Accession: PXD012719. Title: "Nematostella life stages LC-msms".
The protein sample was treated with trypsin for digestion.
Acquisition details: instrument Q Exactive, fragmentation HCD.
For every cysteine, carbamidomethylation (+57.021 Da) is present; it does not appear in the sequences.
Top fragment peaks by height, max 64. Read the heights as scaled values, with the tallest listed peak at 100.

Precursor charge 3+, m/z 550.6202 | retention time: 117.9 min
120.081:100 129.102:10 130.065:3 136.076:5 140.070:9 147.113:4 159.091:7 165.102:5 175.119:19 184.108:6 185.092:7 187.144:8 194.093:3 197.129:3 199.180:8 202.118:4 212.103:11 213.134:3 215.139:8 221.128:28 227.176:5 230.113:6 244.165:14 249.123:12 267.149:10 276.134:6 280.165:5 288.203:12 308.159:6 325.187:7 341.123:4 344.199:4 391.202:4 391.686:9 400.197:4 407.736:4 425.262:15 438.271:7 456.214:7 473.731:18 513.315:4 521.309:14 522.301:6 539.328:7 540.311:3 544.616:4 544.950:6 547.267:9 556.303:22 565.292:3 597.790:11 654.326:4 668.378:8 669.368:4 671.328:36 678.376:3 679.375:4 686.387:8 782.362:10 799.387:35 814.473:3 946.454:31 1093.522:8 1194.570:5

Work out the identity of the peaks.
F immonium (120.081), y5 (671.328), y6 (799.387), y7 (946.454), internal TF-CO (221.128), y4 (556.303), y1 (175.119), y7++ (473.731), y3 (425.262), y2 (288.203), internal TF (249.123), b2-H2O (212.103), y9++ (597.790), y6-NH3 (782.362), y8++ (547.267), y6-NH3++ (391.686), y8 (1093.522), internal TL-CO (187.144), internal LL-CO (199.180), b6-H2O (686.387), internal TL (215.139), b3-H2O (325.187), b4-H2O (438.271), b2 (230.113), internal FQ (276.134), prec-NH3+++ (544.950), internal LL (227.176), y9 (1194.570), a2 (202.118), y10++ (654.326), y6++ (400.197), prec-H2O+++ (544.616), y3++ (213.134), internal TL-H2O (197.129)

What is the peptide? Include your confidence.
QTLLTFFQDMHIR - very high, 99%

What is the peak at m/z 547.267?
m/z 547.267 is identified as y8++, representing the last 8 residues (FFQDMHIR), charge 2+.

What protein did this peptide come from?
Protein OSCP1 (NEMVEDRAFT_v1g129196, A7SRX4), residues 160 to 172.

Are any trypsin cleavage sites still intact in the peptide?
No missed sites.

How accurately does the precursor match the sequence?
The computed m/z is 550.6205; the error is therefore -0.5 ppm.